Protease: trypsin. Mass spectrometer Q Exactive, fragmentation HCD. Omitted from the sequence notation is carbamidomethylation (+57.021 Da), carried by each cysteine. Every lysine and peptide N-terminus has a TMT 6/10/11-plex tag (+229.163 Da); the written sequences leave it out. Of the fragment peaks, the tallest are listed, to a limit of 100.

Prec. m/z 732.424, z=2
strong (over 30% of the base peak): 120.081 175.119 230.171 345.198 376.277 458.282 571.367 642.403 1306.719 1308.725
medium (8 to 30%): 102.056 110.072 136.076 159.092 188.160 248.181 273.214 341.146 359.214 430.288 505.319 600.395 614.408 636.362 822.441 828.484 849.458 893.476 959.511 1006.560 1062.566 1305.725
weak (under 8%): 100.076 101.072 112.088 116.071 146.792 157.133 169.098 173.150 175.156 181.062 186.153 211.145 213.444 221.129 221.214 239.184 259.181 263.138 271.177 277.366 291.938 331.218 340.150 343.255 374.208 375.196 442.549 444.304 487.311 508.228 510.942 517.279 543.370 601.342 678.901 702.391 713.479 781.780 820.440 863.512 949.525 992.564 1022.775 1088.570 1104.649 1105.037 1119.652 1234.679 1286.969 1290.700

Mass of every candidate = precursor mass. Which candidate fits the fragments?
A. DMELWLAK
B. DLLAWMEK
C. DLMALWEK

B, namely DLLAWMEK.

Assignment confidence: 99%
Marked peaks: {"230.171": "whole tag", "345.198": "b1", "376.277": "y1", "642.403": "b4", "458.282": "b2", "571.367": "b3", "893.476": "y5", "822.441": "y4", "159.092": "immonium W", "505.319": "y2", "636.362": "y3", "430.288": "a2", "828.484": "b5", "614.408": "a4", "1006.560": "y6", "102.056": "immonium E", "487.311": "y2-H2O", "543.370": "a3", "1119.652": "y7", "1088.570": "b7"}